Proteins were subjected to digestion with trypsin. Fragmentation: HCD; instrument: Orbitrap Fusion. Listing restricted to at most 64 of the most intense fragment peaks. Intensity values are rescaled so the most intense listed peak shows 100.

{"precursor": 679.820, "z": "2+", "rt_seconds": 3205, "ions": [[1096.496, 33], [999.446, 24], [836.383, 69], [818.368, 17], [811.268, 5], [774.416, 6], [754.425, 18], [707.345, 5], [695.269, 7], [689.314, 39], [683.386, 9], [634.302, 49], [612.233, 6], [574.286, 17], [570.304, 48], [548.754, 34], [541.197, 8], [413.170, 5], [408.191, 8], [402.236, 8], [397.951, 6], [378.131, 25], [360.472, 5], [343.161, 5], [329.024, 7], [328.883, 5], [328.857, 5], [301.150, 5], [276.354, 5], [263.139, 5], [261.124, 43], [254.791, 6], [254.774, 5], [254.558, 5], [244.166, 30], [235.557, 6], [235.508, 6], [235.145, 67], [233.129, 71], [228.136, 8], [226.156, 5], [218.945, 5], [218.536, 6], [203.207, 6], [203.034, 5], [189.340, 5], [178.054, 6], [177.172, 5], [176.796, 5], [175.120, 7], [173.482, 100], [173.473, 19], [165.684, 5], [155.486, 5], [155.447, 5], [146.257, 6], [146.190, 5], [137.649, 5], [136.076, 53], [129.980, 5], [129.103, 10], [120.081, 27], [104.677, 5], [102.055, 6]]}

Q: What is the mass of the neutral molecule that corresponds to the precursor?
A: 1357.625 Da, obtained as 2 × (m/z − 1.00728).

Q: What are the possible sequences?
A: YVPYFN[Deamidated]GDGTPK
Conf.: very high, 99%

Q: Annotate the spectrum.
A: imm. F = 120.081, y1-H2O = 129.103, imm. Y = 136.076, y2-H2O = 226.156, int(PY-CO) = 233.129, a2 = 235.145, y2 = 244.166, int(PY) = 261.124, b2 = 263.139, y4 = 402.236, int(PYF) = 408.191, y10^2 = 548.754, y6 = 574.286, y7 = 689.314, int(PYFN[Deamidated]GD) = 695.269, y8-H2O = 818.368, y8 = 836.383, y9 = 999.446, y10 = 1096.496

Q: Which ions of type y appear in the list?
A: y2, y4, y6, y7, y8, y9 and y10.

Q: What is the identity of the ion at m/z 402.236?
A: The peak at m/z 402.236 is the ion y4, which here means the last 4 residues (GTPK), charge 1+.